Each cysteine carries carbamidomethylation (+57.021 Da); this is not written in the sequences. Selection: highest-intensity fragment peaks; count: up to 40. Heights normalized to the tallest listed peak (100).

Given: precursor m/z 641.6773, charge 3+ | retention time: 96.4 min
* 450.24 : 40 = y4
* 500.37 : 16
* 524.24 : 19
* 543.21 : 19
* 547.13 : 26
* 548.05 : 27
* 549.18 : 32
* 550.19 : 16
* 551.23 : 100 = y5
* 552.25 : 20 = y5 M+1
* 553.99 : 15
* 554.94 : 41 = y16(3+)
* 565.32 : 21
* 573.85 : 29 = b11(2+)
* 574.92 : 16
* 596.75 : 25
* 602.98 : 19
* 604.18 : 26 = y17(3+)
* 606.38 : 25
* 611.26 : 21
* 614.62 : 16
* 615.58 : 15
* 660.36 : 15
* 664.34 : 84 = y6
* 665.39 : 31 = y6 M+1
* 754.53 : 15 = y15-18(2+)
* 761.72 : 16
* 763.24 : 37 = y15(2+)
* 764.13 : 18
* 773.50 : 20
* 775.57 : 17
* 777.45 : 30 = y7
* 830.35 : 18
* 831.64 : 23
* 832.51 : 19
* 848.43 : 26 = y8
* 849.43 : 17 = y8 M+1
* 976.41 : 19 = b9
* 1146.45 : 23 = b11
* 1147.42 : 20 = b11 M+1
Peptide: IFHTEFGSGVAILTGAHR(+10.01) (99%)
Modifications: a heavy SILAC label on R18
Intensity explained: 54%
Bond coverage: 9 of 17
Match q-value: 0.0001
Organism: Homo sapiens

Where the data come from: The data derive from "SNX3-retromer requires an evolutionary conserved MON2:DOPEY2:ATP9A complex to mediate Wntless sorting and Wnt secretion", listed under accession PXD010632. Species of origin: Homo sapiens. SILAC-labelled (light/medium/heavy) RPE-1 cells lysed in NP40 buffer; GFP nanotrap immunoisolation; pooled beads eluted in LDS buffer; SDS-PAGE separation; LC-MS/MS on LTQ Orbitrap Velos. Experimental condition: strain: RPE-1; material: cell lysate; extract: GFP nanotrap immunoprecipitation; silac channels: GFP (light), GFP-SNX3 (medium), GFP-SNX12 (heavy). Cleavage enzyme: trypsin. MS/MS on LTQ Orbitrap Velos, fragmentation by CID. The fragment scans are low resolution (about ±0.5 m/z).